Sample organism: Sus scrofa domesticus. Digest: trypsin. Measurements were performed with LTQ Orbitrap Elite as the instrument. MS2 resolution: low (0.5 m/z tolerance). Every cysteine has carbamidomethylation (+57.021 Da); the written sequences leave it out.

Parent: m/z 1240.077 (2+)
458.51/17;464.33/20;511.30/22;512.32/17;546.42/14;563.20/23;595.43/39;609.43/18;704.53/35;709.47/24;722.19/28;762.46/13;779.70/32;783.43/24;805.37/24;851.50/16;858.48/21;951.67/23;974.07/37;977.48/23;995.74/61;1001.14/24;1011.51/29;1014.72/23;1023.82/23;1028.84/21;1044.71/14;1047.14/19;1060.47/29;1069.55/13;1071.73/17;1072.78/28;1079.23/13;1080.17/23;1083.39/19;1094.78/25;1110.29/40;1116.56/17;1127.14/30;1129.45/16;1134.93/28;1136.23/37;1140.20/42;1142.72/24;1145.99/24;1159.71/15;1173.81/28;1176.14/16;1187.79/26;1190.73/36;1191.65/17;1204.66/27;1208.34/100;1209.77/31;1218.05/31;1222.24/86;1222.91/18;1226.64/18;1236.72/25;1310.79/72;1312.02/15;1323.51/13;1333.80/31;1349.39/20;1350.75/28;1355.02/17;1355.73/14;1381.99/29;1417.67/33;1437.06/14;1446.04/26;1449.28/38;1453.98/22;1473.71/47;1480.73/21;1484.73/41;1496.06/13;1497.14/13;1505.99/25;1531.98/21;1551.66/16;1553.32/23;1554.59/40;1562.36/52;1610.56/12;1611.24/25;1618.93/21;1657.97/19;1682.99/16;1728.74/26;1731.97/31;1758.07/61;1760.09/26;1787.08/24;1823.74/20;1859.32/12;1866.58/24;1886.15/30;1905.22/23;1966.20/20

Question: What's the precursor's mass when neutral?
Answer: In daltons, 2478.139, from (m/z − 1.00728) × 2.

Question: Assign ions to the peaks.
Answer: 595.43 y5, 704.53 b7-H2O, 779.70 y7, 851.50 b8-H2O, 995.74 y9, 1047.14 y19²⁺, 1094.78 y10, 1140.20 y21²⁺, 1209.77 y11, 1310.79 y12, 1484.73 b14, 1758.07 y16

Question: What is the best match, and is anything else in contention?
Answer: TVDAMGFFNDATDVTDALGYVTR [99%]

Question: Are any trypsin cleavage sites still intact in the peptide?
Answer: There are none.

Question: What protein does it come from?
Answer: Collagen alpha-1(VI) chain (A0A480QX91), residues 1024 to 1046 (shared; other genes: 6).